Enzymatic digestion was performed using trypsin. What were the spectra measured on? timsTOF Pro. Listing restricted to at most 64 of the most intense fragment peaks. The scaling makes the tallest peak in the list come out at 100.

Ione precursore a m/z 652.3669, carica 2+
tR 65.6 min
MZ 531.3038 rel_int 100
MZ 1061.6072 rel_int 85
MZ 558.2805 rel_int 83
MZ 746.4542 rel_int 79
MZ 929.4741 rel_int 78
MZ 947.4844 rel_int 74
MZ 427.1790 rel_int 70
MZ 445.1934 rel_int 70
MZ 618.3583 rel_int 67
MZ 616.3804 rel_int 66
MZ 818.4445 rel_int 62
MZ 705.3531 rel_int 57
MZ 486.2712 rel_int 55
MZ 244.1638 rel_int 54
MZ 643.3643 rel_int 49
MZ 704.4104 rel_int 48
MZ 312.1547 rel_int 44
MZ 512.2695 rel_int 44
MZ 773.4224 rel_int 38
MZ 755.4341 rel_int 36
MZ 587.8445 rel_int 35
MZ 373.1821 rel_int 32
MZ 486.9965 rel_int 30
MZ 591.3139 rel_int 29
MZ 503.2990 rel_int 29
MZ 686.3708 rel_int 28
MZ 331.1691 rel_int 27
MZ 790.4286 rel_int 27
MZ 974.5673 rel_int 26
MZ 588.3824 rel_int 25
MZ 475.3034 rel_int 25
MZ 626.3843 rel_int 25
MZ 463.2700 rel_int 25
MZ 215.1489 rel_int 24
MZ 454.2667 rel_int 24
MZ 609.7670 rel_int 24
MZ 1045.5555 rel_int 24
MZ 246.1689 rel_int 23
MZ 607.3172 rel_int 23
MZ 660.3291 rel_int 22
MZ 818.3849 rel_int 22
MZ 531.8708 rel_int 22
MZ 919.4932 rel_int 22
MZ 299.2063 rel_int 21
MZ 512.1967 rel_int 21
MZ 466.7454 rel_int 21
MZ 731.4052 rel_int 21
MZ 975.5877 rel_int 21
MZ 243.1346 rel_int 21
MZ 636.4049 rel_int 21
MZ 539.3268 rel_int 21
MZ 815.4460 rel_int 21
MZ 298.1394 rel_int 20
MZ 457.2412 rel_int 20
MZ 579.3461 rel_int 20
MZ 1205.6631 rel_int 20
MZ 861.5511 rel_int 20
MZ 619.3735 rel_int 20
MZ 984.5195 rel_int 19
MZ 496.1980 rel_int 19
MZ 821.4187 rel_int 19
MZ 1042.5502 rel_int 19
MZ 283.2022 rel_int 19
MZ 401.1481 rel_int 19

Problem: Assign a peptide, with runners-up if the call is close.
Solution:
#1 EISDIKFNIPK (almost certain, 99%)

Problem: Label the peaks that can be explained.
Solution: b2 243.1346 | y2 244.1638 | b3-H2O 312.1547 | b4-H2O 427.1790 | b4 445.1934 | y4-NH3 454.2667 | int IKFN 503.2990 | y9^2 531.3038 | b5 558.2805 | y10^2 587.8445 | y5 618.3583 | precursor-H2O^2 643.3643 | b6 686.3708 | y6 746.4542 | a8 919.4932 | b8-H2O 929.4741 | b8 947.4844 | y8 974.5673 | b9-H2O 1042.5502 | y9 1061.6072

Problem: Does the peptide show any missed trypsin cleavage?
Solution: 1, namely after K6.

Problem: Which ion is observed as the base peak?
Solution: m/z 531.3038 is assigned as y9^2, that is, the last 9 residues (SDIKFNIPK), charge 2+.

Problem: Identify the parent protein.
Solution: Threonine dehydratase, mitochondrial (SPBC1677.03c, O94634), residues 77 to 87.

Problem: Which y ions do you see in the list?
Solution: y2, y5, y6, y8, y9 and y10.